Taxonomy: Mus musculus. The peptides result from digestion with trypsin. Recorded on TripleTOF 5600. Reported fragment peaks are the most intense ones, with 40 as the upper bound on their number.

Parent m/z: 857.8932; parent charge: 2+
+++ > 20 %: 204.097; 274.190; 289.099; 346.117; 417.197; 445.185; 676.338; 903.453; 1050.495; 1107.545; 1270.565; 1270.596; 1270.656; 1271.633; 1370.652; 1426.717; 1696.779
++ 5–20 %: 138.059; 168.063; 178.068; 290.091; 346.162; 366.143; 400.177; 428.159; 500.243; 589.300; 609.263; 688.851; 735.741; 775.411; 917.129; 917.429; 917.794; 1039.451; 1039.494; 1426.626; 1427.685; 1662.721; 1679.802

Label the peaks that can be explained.
274.190 is y2, 589.300 is y5, 676.338 is y6, 903.453 is y8, 1107.545 is y10, 1270.596 is y11, 1426.717 is y13, 289.099 is b2, 346.117 is b3, 445.185 is b4, 1039.451 is b9, 428.159 is b4-NH3

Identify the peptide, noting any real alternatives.
1) C[Carbamidomethyl]QGVYGFQVSEADVR (0.99)

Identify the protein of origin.
Mesothelin (Msln, Q61468), residues 171 to 185.

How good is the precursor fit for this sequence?
Computed m/z 857.8963, giving -3.6 ppm error.

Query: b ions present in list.
b2, b3, b4 and b9.